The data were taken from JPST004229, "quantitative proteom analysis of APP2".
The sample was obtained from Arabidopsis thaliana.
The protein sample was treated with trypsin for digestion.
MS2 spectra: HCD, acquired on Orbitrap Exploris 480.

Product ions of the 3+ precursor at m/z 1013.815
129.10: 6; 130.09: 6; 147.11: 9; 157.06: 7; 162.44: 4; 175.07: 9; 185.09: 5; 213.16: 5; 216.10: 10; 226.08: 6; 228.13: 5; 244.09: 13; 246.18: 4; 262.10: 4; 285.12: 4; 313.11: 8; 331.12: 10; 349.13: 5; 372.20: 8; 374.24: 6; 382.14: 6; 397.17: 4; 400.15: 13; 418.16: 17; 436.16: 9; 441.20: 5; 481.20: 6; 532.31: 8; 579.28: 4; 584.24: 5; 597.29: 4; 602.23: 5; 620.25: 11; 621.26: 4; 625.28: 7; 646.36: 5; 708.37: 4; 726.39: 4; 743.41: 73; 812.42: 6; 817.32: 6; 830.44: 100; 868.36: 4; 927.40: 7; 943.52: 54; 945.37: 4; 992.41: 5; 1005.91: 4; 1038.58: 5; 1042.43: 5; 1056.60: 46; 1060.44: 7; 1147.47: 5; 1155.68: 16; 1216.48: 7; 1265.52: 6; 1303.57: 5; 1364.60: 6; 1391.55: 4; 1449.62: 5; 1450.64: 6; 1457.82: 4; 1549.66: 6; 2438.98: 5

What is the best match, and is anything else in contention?
SSSSSPSPDLDSSSSSSSSQVLLSPNGTGAVK - 0.99

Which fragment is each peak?
129.10 = y(1)-18, 130.09 = y(1)-17, 147.11 = y(1), 157.06 = b(2)-18, 175.07 = b(2), 185.09 = int. SP, 213.16 = int. VL, 216.10 = int. SQ, 228.13 = int. QV, 244.09 = b(3)-18, 246.18 = y(2), 262.10 = b(3), 331.12 = b(4)-18, 349.13 = b(4), 372.20 = y(8)^2+, 374.24 = y(4), 397.17 = int. PSPD, 418.16 = b(5)-18, 436.16 = b(5), 441.20 = int. PDLD, 532.31 = y(6), 602.23 = b(7)-18, 620.25 = b(7), 625.28 = int. PSPDLD, 726.39 = y(8)-17, 743.41 = y(8), 812.42 = y(9)-18, 830.44 = y(9), 927.40 = b(10)-18, 943.52 = y(10), 1038.58 = y(11)-18, 1042.43 = b(11)-18, 1056.60 = y(11), 1060.44 = b(11), 1147.47 = b(12), 1155.68 = y(12), 1216.48 = b(13)-18

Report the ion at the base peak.
At m/z 830.44 the ion is y(9), which denotes the last 9 residues (SPNGTGAVK), charge 1+.

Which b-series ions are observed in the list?
b2, b3, b4, b5, b7, b11 and b12.

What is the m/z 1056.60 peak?
m/z 1056.60 corresponds to y(11), i.e. the last 11 residues (LLSPNGTGAVK), charge 1+.